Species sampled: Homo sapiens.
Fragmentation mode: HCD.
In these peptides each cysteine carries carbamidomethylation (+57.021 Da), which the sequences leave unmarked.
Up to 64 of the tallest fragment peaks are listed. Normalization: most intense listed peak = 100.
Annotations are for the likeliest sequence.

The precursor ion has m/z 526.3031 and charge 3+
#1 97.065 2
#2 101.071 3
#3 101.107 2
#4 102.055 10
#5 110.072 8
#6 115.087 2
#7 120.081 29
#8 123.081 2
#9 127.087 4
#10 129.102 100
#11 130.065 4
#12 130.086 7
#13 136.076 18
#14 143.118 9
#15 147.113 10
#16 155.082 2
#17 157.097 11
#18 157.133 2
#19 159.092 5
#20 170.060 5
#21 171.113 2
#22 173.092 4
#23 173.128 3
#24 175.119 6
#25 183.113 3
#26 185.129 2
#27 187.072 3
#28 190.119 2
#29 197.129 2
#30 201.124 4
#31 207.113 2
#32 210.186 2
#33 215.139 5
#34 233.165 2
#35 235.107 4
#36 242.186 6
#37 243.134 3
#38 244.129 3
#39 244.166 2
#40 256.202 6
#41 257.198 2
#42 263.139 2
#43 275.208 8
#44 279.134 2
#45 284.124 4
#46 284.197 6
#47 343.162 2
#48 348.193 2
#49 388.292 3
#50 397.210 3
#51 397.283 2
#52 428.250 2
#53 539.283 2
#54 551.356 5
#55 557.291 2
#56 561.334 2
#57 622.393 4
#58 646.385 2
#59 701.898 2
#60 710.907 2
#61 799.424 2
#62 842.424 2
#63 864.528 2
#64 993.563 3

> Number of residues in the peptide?
13 residues in total.

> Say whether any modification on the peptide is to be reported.
Yes, the peptide bears carbamylation on the N-terminus.

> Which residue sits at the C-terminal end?
K, that is, lysine.

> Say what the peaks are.
| m/z | ion |
|---|---|
| 101.107 | immonium K |
| 102.055 | immonium E |
| 129.102 | a1 |
| 130.086 | y1-NH3 |
| 136.076 | immonium Y |
| 143.118 | internal GL-CO |
| 147.113 | y1 |
| 157.097 | b1 |
| 157.133 | internal LA-CO |
| 171.113 | internal GL |
| 185.129 | internal LA |
| 187.072 | internal EG |
| 207.113 | internal AY-CO |
| 215.139 | internal EL-CO |
| 235.107 | internal AY |
| 242.186 | internal LK |
| 243.134 | internal EL |
| 257.198 | y2-H2O |
| 275.208 | y2 |
| 343.162 | b3 |
| 348.193 | b6-H2O++ |
| 388.292 | y3 |
| 428.250 | internal EGLK |
| 551.356 | y4 |
| 561.334 | y9++ |
| 622.393 | y5 |
| 646.385 | y11++ |
| 701.898 | y12-H2O++ |
| 710.907 | y12++ |
| 842.424 | b7 |
| 864.528 | y7 |
| 993.563 | y8 |

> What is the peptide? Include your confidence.
(carb)-IEGLKEELAYLKK
Chance of being right: 99%
Competing matches: none in contention